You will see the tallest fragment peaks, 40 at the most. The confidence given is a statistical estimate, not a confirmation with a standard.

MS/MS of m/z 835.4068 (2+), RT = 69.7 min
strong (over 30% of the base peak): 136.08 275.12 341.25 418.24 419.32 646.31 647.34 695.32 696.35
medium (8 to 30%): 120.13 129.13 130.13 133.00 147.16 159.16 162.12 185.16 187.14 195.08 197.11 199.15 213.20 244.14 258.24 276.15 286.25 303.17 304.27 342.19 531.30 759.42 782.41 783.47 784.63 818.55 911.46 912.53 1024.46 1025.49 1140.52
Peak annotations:
mz,ion
129.13,y1-H2O
136.08,Y immonium
147.16,y1
258.24,y2-NH3
275.12,y2 or a2
303.17,b2
418.24,b3
419.32,b3 isotope
531.30,b4
646.31,b5
695.32,y6
759.42,b6
782.41,y7
783.47,y7 isotope
911.46,y8
1024.46,y9
Top hit: (+26.02)-LYDLDIESPGHEQK
Est. probability: 0.90
Other contenders: nothing close
Modified residues: an acetaldehyde adduct on the N-terminus; Calculated mass: 1668.7995 Da; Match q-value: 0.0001; Neutral mass: 1668.799 Da; Order taken from the database: L1-Y2, P9-Q13

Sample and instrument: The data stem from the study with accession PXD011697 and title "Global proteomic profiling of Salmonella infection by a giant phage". Organism: Salmonella phage SPN3US. Experimental condition: material: cells; medium: M9CA medium with glucose. The proteins were cleaved with trypsin. Acquisition instrument: Orbitrap Fusion Lumos. Expect fragment mass errors of up to 0.5 m/z.